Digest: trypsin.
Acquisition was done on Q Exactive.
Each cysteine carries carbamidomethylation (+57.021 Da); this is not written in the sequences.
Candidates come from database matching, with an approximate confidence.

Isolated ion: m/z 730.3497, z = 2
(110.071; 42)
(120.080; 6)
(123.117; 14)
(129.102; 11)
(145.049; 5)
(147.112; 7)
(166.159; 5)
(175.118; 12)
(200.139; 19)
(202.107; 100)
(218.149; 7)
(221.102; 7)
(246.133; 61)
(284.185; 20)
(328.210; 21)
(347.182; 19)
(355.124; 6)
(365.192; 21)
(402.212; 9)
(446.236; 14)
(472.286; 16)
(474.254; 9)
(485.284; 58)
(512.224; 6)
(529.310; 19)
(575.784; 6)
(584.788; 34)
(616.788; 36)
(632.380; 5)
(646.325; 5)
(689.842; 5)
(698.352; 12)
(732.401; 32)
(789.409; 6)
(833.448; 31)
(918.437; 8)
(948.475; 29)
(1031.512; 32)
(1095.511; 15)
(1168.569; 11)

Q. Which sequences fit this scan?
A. NIHM[Oxidation]DTPYPISR
Estimated confidence: 90%

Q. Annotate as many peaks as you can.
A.
- 110.071: imm. H
- 175.118: y1
- 200.139: a2
- 347.182: b3-18
- 365.192: b3
- 472.286: y4
- 512.224: b4
- 584.788: y10-64^2
- 616.788: y10^2
- 698.352: parent-64^2
- 732.401: y6
- 833.448: y7
- 948.475: y8
- 1031.512: y9-64
- 1095.511: y9
- 1168.569: y10-64

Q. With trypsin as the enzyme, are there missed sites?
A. Missed cleavages: none.

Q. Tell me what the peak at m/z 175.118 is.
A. Ion y1 is the peak at m/z 175.118: the last residue (R), charge 1+.

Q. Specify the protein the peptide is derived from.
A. Dolichyl-diphosphooligosaccharide--protein glycosyltransferase subunit 1 (rpn1, Q8AYB9), residues 371 to 382.

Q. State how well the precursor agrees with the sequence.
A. Compared with the calculated m/z (730.3536), the error amounts to -5.3 ppm.